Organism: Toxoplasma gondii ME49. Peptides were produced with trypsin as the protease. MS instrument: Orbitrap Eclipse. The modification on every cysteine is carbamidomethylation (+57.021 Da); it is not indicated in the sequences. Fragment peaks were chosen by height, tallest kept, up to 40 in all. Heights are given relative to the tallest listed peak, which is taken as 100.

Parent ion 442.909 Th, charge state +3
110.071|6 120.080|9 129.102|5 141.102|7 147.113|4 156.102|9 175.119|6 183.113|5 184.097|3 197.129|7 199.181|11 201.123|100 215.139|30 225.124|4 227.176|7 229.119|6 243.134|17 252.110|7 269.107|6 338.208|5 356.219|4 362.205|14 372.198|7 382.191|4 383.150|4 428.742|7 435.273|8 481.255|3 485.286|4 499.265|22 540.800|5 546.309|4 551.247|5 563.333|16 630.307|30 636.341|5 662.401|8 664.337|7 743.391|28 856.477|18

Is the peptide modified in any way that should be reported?
No, there is none to report.

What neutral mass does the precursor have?
1325.705 Da, from (m/z − 1.00728) × 3.

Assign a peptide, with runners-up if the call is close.
DIELLLMHNTK
Estimated probability: 0.99
Alternative assignments: nothing close

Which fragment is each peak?
- imm H, 110.07
- y1-H2O, 129.10
- y1, 147.11
- internal LL-CO, 199.18
- a2, 201.12
- internal IE-CO, 215.14
- internal IE-H2O, 225.12
- internal LL, 227.18
- b2, 229.12
- internal IE, 243.13
- internal HN, 252.11
- internal MH, 269.11
- internal IEL-H2O, 338.21
- internal IEL, 356.22
- y3, 362.21
- y6++, 372.20
- internal LMH, 382.19
- internal MHN, 383.15
- y7++, 428.74
- y4-H2O, 481.26
- y8++, 485.29
- y4, 499.27
- y9-H2O++, 540.80
- y5, 630.31
- y6, 743.39
- y7, 856.48
Probably co-isolated: KGDYSIVQFLR, charge 3, m/z 442.58; its peaks: y1 175.12, y3 435.27, b5 551.25, y4 563.33, y5 662.40, b6 664.34